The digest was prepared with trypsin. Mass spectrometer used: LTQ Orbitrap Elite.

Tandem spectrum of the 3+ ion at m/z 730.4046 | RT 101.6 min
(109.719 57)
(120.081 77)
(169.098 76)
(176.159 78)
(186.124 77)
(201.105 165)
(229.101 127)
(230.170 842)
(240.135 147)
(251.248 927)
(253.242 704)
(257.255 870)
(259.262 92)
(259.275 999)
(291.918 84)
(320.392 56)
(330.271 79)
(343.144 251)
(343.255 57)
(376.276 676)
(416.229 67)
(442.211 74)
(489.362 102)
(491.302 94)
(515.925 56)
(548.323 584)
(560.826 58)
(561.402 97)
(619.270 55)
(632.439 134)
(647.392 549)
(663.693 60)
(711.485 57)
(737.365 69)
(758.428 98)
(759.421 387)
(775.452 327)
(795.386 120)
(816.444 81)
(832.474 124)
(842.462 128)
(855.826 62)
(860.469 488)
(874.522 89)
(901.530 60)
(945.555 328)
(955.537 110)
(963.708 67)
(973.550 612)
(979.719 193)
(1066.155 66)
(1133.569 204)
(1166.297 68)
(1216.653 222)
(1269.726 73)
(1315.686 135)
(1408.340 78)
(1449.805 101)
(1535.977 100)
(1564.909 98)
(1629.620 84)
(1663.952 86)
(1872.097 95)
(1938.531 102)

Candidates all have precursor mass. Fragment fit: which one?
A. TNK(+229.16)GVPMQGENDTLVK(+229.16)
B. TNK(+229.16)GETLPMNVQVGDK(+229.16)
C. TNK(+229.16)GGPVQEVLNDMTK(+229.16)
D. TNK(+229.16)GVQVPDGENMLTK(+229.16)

B = TNK(+229.16)GETLPMNVQVGDK(+229.16). Tally of matched b and y ions: 1 for A, 11 for B, 1 for C and 1 for D.

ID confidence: 99%
Assignments:
y1	376.276
y2	491.302
y3	548.323
y4	647.392
y5	775.452
y6	874.522
y9	1216.653
b5	759.421
b6	860.469
b7	973.550
b10	1315.686
y5-NH3	758.428
b6-H2O	842.462
b7-H2O	955.537
a6	832.474
a7	945.555
int. PMN	343.144
int. PMNV	442.211
tag ion	230.170